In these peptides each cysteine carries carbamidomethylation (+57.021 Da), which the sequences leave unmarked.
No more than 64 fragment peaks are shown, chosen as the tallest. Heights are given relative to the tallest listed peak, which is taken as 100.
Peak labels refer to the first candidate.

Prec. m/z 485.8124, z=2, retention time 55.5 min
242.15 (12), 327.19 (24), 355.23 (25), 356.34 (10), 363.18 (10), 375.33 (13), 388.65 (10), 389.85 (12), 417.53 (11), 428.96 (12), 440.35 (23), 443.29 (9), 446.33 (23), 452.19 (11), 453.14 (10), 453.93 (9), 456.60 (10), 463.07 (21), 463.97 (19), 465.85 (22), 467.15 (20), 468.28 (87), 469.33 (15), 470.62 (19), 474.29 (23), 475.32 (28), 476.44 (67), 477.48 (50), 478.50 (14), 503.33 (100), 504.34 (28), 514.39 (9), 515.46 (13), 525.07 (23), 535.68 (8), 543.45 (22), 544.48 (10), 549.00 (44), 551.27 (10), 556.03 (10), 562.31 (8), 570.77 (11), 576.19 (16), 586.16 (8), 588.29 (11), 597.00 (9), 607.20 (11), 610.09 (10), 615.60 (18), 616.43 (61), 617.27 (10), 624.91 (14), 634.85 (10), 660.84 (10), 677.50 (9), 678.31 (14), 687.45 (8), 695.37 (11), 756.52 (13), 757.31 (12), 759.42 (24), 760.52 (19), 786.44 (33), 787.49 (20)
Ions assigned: 242.15 b3, 327.19 a4, 355.23 b4, 375.33 y3, 446.33 y4, 468.28 b5, 469.33 b5 isotope, 476.44 precursor-H2O^2, 503.33 y5, 504.34 y5 isotope, 616.43 y6, 617.27 y6 isotope, 695.37 b8, 786.44 y8, 787.49 y8 isotope
Interpretation: LAGLLGAVTR
Estimated probability: 99%
Modified residues: none; Molecular formula: C43H79N13O12; Calculated mass: 969.5971 Da; Error: +13.5 ppm; Explained intensity: 42%; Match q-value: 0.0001; Residues the ladder does not order: L1-A2, T9-R10

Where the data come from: Conditions of this sample: organism: Azotobacter chroococcum; strain: NCIMB 8003; material: cells. Proteolysis was carried out with trypsin. Fragmentation: CID; instrument: Orbitrap Fusion. MS2 resolution: low (0.5 m/z tolerance).